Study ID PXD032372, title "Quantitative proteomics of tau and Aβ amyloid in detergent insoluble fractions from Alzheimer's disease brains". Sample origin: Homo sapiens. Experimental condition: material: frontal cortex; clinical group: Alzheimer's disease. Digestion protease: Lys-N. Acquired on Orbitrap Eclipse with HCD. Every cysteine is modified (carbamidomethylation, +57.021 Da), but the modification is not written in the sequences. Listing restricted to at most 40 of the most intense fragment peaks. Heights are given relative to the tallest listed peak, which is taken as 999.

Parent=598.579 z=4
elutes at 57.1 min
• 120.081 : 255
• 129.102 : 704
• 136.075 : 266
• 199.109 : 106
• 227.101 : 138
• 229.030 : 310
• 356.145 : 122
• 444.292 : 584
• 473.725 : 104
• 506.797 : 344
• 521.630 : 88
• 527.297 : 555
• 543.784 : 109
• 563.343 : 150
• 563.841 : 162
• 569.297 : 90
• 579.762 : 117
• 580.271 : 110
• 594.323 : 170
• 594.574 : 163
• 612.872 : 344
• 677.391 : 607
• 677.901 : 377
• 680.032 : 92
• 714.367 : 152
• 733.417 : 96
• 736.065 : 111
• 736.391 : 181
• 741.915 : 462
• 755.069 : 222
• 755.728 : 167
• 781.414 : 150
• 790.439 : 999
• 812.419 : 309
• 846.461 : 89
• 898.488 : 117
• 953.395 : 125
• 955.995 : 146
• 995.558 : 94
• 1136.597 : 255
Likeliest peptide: KGPAKNSEPEEVIPSRLDIRVG, probability 99%
Chemical formula: C103H175N31O34; Monoisotopic mass: 2390.2918 Da; Share of listed intensity explained: 60%; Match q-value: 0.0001; Protein's organism: Homo sapiens; Stretches of unproven order: P3-A4, K5-N6, S7-E8, P14-D18, I19-G22
Identified fragments: 199.11 = EP-CO internal | 227.10 = EP internal | 356.15 = EPE internal | 444.29 = y4 | 506.80 = y9^2 | 527.30 = y14^3 | 563.34 = y10^2 | 563.84 = y10^2 iso1 | 594.32 = prec-NH3^4 | 594.57 = prec-NH3^4 iso1 | 612.87 = y11^2 | 677.39 = y12^2 | 680.03 = y18^3 | 736.07 = y20^3 | 741.92 = y13^2 | 755.07 = y21^3 | 790.44 = y14^2 | 812.42 = b8 | 898.49 = y16^2 | 995.56 = y9-NH3